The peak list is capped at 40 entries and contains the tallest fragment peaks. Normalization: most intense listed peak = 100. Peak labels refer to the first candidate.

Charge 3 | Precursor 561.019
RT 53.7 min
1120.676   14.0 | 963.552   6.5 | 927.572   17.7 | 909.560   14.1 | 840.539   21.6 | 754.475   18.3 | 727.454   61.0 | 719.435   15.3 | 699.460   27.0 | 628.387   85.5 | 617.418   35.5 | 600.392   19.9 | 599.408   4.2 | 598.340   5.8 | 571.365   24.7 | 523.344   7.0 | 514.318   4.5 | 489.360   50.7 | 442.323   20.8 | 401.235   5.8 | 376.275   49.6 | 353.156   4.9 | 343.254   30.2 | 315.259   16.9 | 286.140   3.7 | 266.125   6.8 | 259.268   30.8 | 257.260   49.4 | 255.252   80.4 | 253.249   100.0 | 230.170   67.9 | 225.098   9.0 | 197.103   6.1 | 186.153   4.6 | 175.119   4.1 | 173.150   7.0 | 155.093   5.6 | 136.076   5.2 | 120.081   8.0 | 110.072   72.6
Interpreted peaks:
immonium H: 110.072
SH-CO internal: 197.103
SH internal: 225.098
whole tag: 230.170
HQ internal: 266.125
VEG internal: 286.140
a1: 315.259
b1: 343.254
SHQ internal: 353.156
y1: 376.275
b2: 442.323
y2: 489.360
b3: 571.365
y3-H2O: 599.408
y3-NH3: 600.392
y3: 617.418
b4: 628.387
a5: 699.460
b5: 727.454
y4: 754.475
b6: 840.539
b7-H2O: 909.560
b7: 927.572
Likeliest peptide: (tmt)-IVEGVLSHQLK(tmt)
Match probability: 99%
Competing matches: nothing close
Modified residues: a TMT 6/10/11-plex tag on the N-terminus and a TMT 6/10/11-plex tag on K11
Chemical formula: C71[13C]8H135N17[15N]2O20
Theoretical neutral mass: 1680.0340 Da
Matched intensity: 65%
Bond coverage: 10 of 10
Stretches of unproven order: none

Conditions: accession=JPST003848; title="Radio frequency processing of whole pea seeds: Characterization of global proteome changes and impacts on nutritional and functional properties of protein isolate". This one is from Lathyrus oleraceus subsp. oleraceus. Sample conditions: material: seed protein isolate. Digestion was done with trypsin. Spectrometer: Q Exactive.